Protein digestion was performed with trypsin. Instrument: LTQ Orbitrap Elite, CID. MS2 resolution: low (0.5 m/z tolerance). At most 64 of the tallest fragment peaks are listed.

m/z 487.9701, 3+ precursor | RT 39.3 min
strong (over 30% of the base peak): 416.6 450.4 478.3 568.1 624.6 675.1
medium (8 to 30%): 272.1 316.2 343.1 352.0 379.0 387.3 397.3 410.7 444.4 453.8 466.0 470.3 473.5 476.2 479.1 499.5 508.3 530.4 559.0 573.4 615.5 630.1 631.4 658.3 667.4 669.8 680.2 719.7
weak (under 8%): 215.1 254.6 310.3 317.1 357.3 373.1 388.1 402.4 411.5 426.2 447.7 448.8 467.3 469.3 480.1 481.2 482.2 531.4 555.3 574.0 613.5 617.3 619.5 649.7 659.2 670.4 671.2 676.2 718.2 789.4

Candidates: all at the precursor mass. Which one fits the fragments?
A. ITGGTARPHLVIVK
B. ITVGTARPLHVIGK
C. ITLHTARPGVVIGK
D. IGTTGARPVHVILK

Option: C; peptide: ITLHTARPGVVIGK.

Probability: 99%
What each peak is: 215.1 is b2, 379.0 is y11+++, 397.3 is b7++, 416.6 is y12+++ or y4, 448.8 is y9++, 450.4 is y13+++, 499.5 is y10++, 568.1 is y11++, 573.4 is b11++, 624.6 is y12++, 630.1 is b12++, 658.3 is b13++, 675.1 is y13++